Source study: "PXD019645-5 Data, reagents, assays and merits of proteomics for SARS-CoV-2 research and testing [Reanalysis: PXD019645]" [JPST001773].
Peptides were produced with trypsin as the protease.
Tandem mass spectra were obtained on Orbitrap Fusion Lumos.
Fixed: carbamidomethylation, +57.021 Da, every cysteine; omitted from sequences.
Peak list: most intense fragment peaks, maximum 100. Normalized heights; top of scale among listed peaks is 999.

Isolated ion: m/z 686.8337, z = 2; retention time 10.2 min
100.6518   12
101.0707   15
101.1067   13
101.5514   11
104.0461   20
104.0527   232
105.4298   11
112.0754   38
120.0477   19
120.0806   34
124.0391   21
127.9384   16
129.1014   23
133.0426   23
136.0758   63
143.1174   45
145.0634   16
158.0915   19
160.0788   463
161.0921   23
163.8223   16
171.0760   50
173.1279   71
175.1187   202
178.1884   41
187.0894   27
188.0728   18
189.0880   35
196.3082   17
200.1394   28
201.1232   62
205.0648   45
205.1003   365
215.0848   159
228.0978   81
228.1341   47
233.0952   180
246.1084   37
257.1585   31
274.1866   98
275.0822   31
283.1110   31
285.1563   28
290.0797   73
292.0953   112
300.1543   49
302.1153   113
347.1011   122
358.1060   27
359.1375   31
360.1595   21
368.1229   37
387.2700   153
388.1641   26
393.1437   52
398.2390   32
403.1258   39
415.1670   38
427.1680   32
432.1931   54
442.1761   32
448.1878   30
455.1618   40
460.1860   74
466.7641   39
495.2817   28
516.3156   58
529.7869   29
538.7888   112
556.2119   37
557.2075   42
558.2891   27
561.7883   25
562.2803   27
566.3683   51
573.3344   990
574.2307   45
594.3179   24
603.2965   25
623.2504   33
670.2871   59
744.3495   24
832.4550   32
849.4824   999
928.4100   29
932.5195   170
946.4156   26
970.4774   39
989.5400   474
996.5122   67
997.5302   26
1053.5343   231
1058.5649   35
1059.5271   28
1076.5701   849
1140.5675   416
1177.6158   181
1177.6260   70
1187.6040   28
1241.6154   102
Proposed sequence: MTSGM(ox)YLGEIVR
Certainty: very high, 99%
Lower-ranked matches: none
Mods: oxidation on M5 | Formula: C58H97N15O19S2 | Matched intensity: 73% | Observed mass: 1371.653 Da | Residues the ladder does not order: Y6-L7
Labelled peaks:
- imm M, 104.05
- imm Y, 136.08
- y1-NH3, 158.09
- internal-TS-CO, 161.09
- internal-TS-H2O, 171.08
- y1, 175.12
- internal-TS, 189.09
- internal-GM(ox), 205.06
- a2, 205.10
- b2-H2O, 215.08
- internal-TSG-H2O, 228.10
- b2, 233.10
- internal-TSG, 246.11
- y2-NH3, 257.16
- y2, 274.19
- internal-SGM(ox), 292.10
- internal-LGE, 300.15
- b3-H2O, 302.12
- b4-H2O, 359.14
- y3, 387.27
- internal-TSGM(ox), 393.14
- internal-SGM(ox)Y, 455.16
- b5-CH4SO, 460.19
- y4, 516.32
- y10-H2O++, 561.79
- y10-NH3++, 562.28
- y5, 573.33
- b6-CH4SO, 623.25
- y7-NH3, 832.46
- y7, 849.48
- y8-CH4SO, 932.52
- y9-CH4SO, 989.54
- y8, 996.51
- y9, 1053.53
- y10-CH4SO, 1076.57
- y10, 1140.57
- y11-CH4SO, 1177.62
- y11, 1241.62